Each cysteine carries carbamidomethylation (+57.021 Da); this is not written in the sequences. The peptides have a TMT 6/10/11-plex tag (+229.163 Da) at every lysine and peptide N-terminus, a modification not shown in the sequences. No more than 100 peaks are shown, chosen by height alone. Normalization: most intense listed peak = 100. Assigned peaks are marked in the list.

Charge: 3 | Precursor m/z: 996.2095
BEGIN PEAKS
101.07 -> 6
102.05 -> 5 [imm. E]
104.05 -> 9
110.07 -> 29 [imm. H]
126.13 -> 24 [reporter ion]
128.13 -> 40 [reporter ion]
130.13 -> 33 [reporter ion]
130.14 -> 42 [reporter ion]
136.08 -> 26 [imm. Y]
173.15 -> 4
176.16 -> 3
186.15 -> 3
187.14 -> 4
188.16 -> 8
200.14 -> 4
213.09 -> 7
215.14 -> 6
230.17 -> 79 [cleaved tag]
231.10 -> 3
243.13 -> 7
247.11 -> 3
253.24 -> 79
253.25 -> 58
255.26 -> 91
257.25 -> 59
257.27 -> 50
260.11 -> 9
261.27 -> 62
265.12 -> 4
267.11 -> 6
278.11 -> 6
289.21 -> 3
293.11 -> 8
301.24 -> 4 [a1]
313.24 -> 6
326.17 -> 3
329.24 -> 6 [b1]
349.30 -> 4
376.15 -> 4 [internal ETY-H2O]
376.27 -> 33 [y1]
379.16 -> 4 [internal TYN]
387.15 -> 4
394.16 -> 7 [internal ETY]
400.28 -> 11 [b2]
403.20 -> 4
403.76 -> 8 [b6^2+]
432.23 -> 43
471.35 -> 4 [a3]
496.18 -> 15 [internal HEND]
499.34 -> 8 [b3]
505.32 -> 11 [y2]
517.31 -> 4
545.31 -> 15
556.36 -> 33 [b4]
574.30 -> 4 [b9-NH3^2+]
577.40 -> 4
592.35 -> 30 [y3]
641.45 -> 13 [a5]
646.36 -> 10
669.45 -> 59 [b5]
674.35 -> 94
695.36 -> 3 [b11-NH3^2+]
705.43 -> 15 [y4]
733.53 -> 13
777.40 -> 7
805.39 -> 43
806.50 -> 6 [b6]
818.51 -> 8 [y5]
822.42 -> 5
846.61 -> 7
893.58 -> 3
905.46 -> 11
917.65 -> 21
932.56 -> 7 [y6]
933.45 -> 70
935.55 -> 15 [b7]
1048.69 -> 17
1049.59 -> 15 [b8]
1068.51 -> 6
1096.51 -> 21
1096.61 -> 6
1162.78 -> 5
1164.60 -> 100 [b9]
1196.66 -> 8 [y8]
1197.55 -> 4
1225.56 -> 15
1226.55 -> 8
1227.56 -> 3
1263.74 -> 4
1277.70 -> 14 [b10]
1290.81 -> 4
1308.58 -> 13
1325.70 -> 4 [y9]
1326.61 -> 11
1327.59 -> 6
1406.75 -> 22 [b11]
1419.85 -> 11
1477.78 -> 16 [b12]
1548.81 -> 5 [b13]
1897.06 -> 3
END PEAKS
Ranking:
1. VAVGIHENDIEAAIETYNLLSEK - 99%
Molecular formula: C127[13C]8H218N30[15N]2O43; Calculated monoisotopic mass: 2985.6065 Da; Mass error: +0.1 ppm; Residues the ladder does not order: T16-Y17

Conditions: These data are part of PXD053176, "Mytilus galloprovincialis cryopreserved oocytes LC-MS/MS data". The sample under study is from Mytilus galloprovincialis. Sample details: material: oocytes; multiplexed conditions: seawater control, DMSO 1.5 M, ethylene glycol 1.5 M, each cryoprotectant with flash freezing or monitored slow freezing; fraction: 5. Proteins were cut into peptides with trypsin. The data come from LTQ Orbitrap Elite.